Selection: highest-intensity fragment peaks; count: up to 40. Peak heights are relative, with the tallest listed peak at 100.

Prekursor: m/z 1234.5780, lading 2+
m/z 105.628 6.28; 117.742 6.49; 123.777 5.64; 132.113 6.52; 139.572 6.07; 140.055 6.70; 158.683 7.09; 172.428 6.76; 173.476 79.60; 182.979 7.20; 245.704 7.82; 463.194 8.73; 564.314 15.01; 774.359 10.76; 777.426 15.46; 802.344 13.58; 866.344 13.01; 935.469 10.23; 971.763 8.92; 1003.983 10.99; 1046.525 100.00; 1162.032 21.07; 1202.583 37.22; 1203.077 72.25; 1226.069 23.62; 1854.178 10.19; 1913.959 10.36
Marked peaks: 564.314 = y(5), 777.426 = y(7) +NV, 1046.525 = y(10) +PGD, 866.344 = b(7), 802.344 = b(7)-CH4SO, 1202.583 = precursor-CH4SO^2+, 1226.069 = precursor-NH3^2+, 1203.077 = precursor-CH4SO^2+ 13C
Potential peptides: {"SVEM(+15.99)HHESLEAGVPGDNVGFNVK": 0.60}
Measured neutral mass: 2467.141 Da

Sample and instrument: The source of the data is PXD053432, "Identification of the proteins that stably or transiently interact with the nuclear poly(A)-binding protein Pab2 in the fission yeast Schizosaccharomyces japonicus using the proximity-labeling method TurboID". The sample was taken from Schizosaccharomyces japonicus. Sample details: material: vegetative cells; genotype: Pab2-TurboID fusion; treatment: bait: Pab2-TurboID proximity labeling; extract: streptavidin enrichment of biotinylated proteins. Digestion protease: trypsin. Run on Orbitrap Fusion, fragmented with HCD.